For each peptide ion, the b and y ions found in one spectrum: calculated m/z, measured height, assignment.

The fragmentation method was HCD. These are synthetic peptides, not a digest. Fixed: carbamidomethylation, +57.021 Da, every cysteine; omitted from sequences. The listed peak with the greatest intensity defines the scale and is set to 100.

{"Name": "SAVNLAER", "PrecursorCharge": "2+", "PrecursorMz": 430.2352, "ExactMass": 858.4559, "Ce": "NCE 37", "m_z": [159.076, 175.119, 258.145, 304.162, 372.188, 375.199, 485.272, 488.283, 556.309, 602.326, 701.394, 772.431], "h": [53, 54, 7, 12, 2, 41, 1, 43, 1, 100, 45, 3], "annotation": ["b2", "y1", "b3", "y2", "b4", "y3", "b5", "y4", "b6", "y5", "y6", "y7"]}

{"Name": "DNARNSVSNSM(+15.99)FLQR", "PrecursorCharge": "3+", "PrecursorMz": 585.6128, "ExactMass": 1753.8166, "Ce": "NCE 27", "m_z": [175.119, 230.077, 282.169, 301.114, 303.178, 329.649, 355.686, 379.183, 399.202, 416.262, 422.699, 456.224, 457.215, 479.720, 499.740, 523.237, 563.330, 571.258, 596.754, 658.290, 710.365, 727.862, 757.359, 763.381, 797.397, 844.391, 911.440, 958.434, 998.472, 1045.466, 1192.501], "h": [41, 17, 3, 3, 46, 18, 8, 4, 14, 51, 12, 6, 3, 4, 10, 21, 100, 9, 2, 68, 32, 3, 66, 10, 42, 28, 19, 22, 47, 4, 5], "annotation": ["y1", "b2", "y4^2", "b3", "y2", "b6^2", "y5^2", "b7^2", "y6^2", "y3", "b8^2", "y7^2", "b4", "b9^2", "y8^2", "b10^2", "y4", "b5", "b11^2", "b6", "y5", "y12^2", "b7", "y13^2", "y6", "b8", "y7", "b9", "y8", "b10", "b11"]}

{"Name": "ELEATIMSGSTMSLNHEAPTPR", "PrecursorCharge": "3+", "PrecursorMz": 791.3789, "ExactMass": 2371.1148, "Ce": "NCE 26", "m_z": [243.134, 372.177, 470.272, 541.309, 544.261, 561.289, 677.333, 720.849, 749.359, 792.875, 807.411, 858.396, 914.938, 921.454, 965.461, 1000.980, 1065.501, 1121.570], "h": [14, 11, 11, 10, 4, 4, 8, 4, 24, 52, 5, 100, 48, 6, 35, 19, 18, 7], "annotation": ["b2", "b3", "y4", "y5", "b5", "y10^2", "y12^2", "y13^2", "y14^2", "y15^2", "y7", "y16^2", "y17^2", "y8", "y18^2", "y19^2", "y20^2", "y10"]}

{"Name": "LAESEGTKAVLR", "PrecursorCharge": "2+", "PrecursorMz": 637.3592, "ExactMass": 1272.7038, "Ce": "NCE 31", "m_z": [175.119, 185.128, 288.203, 314.171, 372.740, 387.271, 401.203, 437.261, 458.309, 480.777, 530.246, 545.299, 580.817, 586.404, 587.267, 687.451, 688.315, 744.473, 816.410, 873.515, 887.447, 960.547, 986.515, 1089.590, 1099.599, 1160.627], "h": [23, 56, 11, 17, 11, 10, 8, 9, 23, 65, 4, 88, 100, 15, 1, 15, 2, 76, 2, 35, 5, 64, 4, 43, 4, 9], "annotation": ["y1", "b2", "y2", "b3", "y7^2", "y3", "b4", "y8^2", "y4", "y9^2", "b5", "y10^2", "y11^2", "y5", "b6", "y6", "b7", "y7", "b8", "y8", "b9", "y9", "b10", "y10", "b11", "y11"]}

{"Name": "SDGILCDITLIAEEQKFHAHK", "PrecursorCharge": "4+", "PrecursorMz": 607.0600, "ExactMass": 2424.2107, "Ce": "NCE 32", "m_z": [147.113, 203.066, 260.088, 284.172, 355.209, 373.172, 486.256, 492.268, 512.770, 577.291, 593.984, 612.810, 639.336, 647.328, 669.352, 685.023, 725.894, 761.313, 767.431, 776.418, 832.960, 874.398, 890.473, 895.490, 970.488, 1024.532, 1027.030, 1153.575, 1224.612], "h": [23, 51, 71, 22, 18, 35, 21, 21, 12, 27, 7, 90, 21, 12, 100, 8, 59, 27, 34, 89, 20, 9, 55, 11, 32, 15, 12, 15, 25], "annotation": ["y1", "b2", "b3", "y2", "y3", "b4", "b5", "y4", "y8^2", "y9^2", "y15^3", "y10^2", "y5", "y16^3", "y11^2", "y17^3", "y12^2", "b7", "y6", "y13^2", "y14^2", "b8", "y15^2", "y7", "y16^2", "y8", "y17^2", "y9", "y10"]}